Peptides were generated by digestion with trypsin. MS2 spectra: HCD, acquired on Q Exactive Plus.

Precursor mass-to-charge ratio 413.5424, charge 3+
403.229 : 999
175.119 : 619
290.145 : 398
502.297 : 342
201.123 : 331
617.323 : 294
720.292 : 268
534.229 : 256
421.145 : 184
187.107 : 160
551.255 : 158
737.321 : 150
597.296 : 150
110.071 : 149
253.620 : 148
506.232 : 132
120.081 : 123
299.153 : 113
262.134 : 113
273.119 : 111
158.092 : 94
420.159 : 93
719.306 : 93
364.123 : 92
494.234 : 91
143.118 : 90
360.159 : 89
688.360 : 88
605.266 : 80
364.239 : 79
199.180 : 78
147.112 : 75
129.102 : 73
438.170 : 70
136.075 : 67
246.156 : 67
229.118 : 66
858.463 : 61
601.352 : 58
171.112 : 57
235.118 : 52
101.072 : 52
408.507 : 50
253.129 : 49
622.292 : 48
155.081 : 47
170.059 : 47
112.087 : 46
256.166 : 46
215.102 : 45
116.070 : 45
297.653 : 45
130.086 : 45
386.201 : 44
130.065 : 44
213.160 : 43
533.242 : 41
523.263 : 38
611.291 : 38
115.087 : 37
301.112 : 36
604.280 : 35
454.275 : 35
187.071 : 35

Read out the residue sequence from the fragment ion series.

Precursor m/z 413.5424, charge 3+, neutral mass 1237.605 Da.

Stepping through the y ions from the C-terminus, beginning from water plus a proton (19.018):
y1 175.119: +156.101 = R
y2 290.145: +115.026 = D
y3 403.229: +113.084 = L/I
y4 502.297: +99.068 = V
y5 617.323: +115.026 = D
y6 688.360: +71.037 = A
y8 858.463: +170.103 = perhaps A + V, or G + L/I (order unknown)
What is left from the last y ion to MH+: 380.15 = a stretch that the mass alone does not identify

The b ions, taken from the N-terminus, build up from a proton (1.007):
b 438.170: +437.163 = a stretch that the mass alone does not identify
b 551.255: +113.085 = L/I
b 622.292: +71.037 = A
b 737.321: +115.029 = D

b 438.170 plus y 858.463 differs from the neutral mass plus two protons by 57.01 = G

So far the sequence reads <380.15>GLADVLDR, with masses in place of the unread parts. Read L as L or I.

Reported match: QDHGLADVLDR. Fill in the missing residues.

380.15 = QDH (calculated 380.144)
Peptide mass: 1237.605 Da (calculated).

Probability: 99%
Fragment ions: 175.119 (y1); 290.145 (y2); 403.229 (y3); 502.297 (y4); 617.323 (y5); 688.360 (y6); 858.463 (y8); 438.170 (b4); 551.255 (b5); 622.292 (b6); 737.321 (b7); 158.092 (y1-NH3); 273.119 (y2-NH3); 386.201 (y3-NH3); 364.123 (b3-NH3); 420.159 (b4-H2O); 421.145 (b4-NH3); 533.242 (b5-H2O); 534.229 (b5-NH3); 604.280 (b6-H2O); 605.266 (b6-NH3); 719.306 (b7-H2O); 720.292 (b7-NH3); 360.159 (b7-H2O(2+)); 101.072 (a1); 523.263 (a5); 143.118 (int. GL-CO); 171.112 (int. GL); 187.071 (int. AD); 187.107 (int. DV-CO); 201.123 (int. LD-CO); 213.160 (int. VL); 215.102 (int. DV); 229.118 (int. LD); 110.071 (immonium H); 112.087 (immonium R-NH3)